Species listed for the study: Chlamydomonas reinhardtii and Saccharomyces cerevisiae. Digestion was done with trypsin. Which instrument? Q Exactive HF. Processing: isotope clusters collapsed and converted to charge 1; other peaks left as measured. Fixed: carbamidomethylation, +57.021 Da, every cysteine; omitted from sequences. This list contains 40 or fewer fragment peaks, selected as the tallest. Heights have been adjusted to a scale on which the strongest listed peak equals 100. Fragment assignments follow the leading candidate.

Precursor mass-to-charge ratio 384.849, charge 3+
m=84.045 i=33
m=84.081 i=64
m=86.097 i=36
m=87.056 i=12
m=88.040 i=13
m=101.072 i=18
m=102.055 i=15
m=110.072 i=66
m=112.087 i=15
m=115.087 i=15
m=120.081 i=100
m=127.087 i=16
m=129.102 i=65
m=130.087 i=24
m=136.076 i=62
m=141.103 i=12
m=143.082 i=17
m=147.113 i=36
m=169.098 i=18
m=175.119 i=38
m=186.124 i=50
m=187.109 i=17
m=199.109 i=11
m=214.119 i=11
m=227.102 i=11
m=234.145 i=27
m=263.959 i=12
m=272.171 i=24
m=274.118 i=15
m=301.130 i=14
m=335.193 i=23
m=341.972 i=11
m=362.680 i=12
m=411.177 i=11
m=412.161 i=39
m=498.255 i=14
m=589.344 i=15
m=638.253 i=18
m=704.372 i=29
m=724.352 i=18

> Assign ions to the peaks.
147.113 is y1, 234.145 is y2, 335.193 is y3, 498.255 is y4, 724.352 is y6, 362.680 is y6++, 129.102 is y1-H2O, 130.087 is y1-NH3, 274.118 is b2-H2O, 411.177 is b3-H2O, 412.161 is b3-NH3, 638.253 is b5-NH3, 101.072 is a1, 84.045 is E-H2O immonium, 84.081 is K-NH3 immonium, 102.055 is E immonium, 110.072 is H immonium, 136.076 is Y immonium

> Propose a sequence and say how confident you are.
QYHPEYTSK
Confidence in the match: 99%
Alternative assignments: nothing close